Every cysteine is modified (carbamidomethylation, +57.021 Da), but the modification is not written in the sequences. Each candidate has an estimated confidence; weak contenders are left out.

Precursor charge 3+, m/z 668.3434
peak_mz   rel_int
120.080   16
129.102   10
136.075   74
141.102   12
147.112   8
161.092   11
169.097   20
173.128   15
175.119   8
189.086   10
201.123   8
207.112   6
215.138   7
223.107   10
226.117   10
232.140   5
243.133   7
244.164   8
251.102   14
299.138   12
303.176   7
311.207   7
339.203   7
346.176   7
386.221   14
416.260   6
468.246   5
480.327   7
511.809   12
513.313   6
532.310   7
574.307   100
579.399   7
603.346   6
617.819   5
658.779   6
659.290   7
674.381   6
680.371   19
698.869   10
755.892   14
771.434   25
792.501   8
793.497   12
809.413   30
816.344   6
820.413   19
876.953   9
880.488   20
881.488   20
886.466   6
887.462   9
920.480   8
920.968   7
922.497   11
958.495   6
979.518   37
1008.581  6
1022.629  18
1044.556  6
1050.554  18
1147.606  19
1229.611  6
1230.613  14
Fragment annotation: 175.119 (y1+); 303.176 (y3+); 416.260 (y4+); 513.313 (y5+); 511.809 (y10++); 698.869 (y14++); 755.892 (y15++); 820.413 (y16++); 876.953 (y17++); 920.480 (y18++); 251.102 (b2+); 346.176 (b3-H2O+); 223.107 (a2+); 339.203 (int. PLGA); 136.075 (Y immonium)
Best match: YSIENGGMEPGLKNPLGAR, fairly confident, 90%
PTMs: none
Formula: C86H139N25O28S
Calculated monoisotopic mass: 2001.9942 Da
Share of listed intensity explained: 25%
Backbone bonds with an ion: 10 of 18
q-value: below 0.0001
Observed mass: 2002.008 Da
Residues whose order the peaks leave open: G6-E9, P10-N14, G17-A18
Apparently also in the isolation window: RIPIVADDYADPAAGTGAVK (3+, m/z 667.35): 147.112 (y1+); 480.327 (b4+); 532.310 (y6+); 579.399 (b5+); 603.346 (y7+); 674.381 (y8+); 771.434 (y9+); 880.488 (b8+); 886.466 (y10+); 1229.611 (b11+)

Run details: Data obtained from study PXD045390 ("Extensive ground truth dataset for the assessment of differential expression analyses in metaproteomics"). enzyme=trypsin. Run on Orbitrap Exploris 480, fragmented with HCD.